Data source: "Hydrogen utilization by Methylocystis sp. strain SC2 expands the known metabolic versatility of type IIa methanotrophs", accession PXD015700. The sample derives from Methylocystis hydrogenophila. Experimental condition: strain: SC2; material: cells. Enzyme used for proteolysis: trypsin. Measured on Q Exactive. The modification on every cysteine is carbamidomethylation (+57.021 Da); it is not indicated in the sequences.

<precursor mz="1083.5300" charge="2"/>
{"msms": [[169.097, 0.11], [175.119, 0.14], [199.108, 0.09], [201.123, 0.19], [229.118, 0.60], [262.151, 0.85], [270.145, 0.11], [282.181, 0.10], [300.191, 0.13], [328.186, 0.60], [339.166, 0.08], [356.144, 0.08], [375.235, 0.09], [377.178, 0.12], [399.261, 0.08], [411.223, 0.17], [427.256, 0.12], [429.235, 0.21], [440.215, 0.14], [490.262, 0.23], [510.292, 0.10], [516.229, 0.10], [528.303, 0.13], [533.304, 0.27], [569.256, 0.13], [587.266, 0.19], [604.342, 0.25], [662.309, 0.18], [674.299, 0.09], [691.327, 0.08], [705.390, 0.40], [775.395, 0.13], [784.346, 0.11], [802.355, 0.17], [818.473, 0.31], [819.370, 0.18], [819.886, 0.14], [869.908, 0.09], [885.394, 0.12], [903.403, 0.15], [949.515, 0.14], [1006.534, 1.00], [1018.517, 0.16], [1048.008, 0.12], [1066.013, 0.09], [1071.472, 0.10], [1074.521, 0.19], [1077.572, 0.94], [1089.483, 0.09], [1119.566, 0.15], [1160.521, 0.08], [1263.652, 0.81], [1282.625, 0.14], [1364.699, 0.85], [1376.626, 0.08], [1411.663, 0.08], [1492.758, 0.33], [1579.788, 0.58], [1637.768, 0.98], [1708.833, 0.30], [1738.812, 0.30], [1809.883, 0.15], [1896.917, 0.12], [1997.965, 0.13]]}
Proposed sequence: APTSTESQTWAGMLTAGTISR
ID confidence: high
Next best: none found
Modifications: none
Mass error: +1.5 ppm
Bonds covered: 19 of 20
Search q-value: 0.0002
Protein: DUF4214 domain-containing protein (EHO51_00090, A0A3G8M069)
Residues: 2254-2274
Annotation: 1006.534: y10 | 1077.572: y11 | 1364.699: y13 | 262.151: y2 | 1263.652: y12 | 1579.788: y15 | 705.390: y7 | 1492.758: y14 | 818.473: y8 | 1708.833: y16 | 533.304: y5 | 604.342: y6 | 201.123: int. IS | 1074.521: p-H2O++ | 587.266: b6 | 802.355: b8 | 1809.883: y17 | 903.403: b9 | 949.515: y9 | 440.215: b5-H2O | 175.119: y1 | 569.256: b6-H2O | 1997.965: y19 | 1896.917: y18 | 1048.008: y20++ | 885.394: b9-H2O | 784.346: b8-H2O | 169.097: b2 | 270.145: b3 | 516.229: int. PTSTE | 1071.472: b10-H2O | 199.108: int. PT | 375.235: y3 | 1089.483: b10 | 674.299: b7 | 339.166: b4-H2O | 1160.521: b11